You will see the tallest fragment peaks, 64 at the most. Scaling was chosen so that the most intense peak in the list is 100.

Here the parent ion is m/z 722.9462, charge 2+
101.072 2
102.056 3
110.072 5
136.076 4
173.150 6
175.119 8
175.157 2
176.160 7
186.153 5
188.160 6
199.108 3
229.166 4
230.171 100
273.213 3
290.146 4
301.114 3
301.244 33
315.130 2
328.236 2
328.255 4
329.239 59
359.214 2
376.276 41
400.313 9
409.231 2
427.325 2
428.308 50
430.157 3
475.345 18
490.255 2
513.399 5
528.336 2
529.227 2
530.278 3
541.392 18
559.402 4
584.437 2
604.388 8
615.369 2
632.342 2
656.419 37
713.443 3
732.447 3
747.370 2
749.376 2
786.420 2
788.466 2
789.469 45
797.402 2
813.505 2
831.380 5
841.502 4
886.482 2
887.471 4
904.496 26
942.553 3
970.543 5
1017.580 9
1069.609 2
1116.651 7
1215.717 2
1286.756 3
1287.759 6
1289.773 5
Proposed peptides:
* [+229.1629]-VVLDGQDLK[+229.1629], probability 70%
* [+229.1629]-VVLGDQDLK[+229.1629], probability 5%
Peak assignments for the first candidate:
101.072 2 imm. Q
102.056 3 none
110.072 5 none
136.076 4 none
173.150 6 none
175.119 8 none
175.157 2 none
176.160 7 none
186.153 5 none
188.160 6 none
199.108 3 none
229.166 4 none
230.171 100 whole tag
273.213 3 none
290.146 4 none
301.114 3 int DGQ
301.244 33 a1
315.130 2 none
328.236 2 none
328.255 4 none
329.239 59 b1
359.214 2 none
376.276 41 y1
400.313 9 a2
409.231 2 none
427.325 2 none
428.308 50 b2
430.157 3 none
475.345 18 none
490.255 2 none
513.399 5 a3
528.336 2 none
529.227 2 none
530.278 3 none
541.392 18 b3
559.402 4 none
584.437 2 none
604.388 8 y3
615.369 2 none
632.342 2 none
656.419 37 b4
713.443 3 b5
732.447 3 y4
747.370 2 none
749.376 2 none
786.420 2 none
788.466 2 none
789.469 45 y5
797.402 2 none
813.505 2 a6
831.380 5 none
841.502 4 b6
886.482 2 y6-H2O
887.471 4 y6-NH3
904.496 26 y6
942.553 3 none
970.543 5 none
1017.580 9 y7
1069.609 2 b8
1116.651 7 y8
1215.717 2 none
1286.756 3 none
1287.759 6 none
1289.773 5 none

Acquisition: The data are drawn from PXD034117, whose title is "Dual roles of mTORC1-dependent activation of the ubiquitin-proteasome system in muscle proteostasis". The sample was obtained from Mus musculus. For digestion, trypsin was used. The measurements were made on Q Exactive HF.